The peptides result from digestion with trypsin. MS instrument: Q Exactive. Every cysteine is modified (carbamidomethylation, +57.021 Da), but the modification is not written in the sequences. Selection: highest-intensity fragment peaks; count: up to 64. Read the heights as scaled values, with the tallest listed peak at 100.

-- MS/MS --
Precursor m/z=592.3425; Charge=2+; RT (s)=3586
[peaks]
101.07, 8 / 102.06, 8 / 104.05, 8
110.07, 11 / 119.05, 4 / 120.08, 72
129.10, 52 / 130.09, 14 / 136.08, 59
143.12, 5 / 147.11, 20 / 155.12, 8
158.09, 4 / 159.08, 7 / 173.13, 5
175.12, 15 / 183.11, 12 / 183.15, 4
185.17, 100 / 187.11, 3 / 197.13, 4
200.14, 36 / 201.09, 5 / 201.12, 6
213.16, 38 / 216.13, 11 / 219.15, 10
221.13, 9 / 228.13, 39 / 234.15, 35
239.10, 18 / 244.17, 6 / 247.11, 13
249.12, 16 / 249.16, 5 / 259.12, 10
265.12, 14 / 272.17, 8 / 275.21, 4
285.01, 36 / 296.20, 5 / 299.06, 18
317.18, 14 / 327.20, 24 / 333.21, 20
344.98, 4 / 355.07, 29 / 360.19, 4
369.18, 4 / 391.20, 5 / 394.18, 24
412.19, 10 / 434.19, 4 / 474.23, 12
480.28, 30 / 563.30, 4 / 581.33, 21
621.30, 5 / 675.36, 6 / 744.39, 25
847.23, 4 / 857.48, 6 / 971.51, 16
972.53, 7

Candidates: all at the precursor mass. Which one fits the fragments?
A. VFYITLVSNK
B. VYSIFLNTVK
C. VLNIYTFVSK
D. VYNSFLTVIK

C - VLNIYTFVSK.

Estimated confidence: 99%
Peak assignments:
147.11,y1
234.15,y2
333.21,y3
480.28,y4
581.33,y5
744.39,y6
857.48,y7
971.51,y8
213.16,b2
327.20,b3
129.10,y1-H2O
130.09,y1-NH3
216.13,y2-H2O
185.17,a2
187.11,int(VS)
200.14,int(LN-CO)
221.13,int(TF-CO)
228.13,int(LN)
247.11,int(YT-H2O)
249.12,int(TF)
265.12,int(YT)
391.20,int(NIY)
394.18,int(YTF-H2O)
412.19,int(YTF)
120.08,Imm-F
136.08,Imm-Y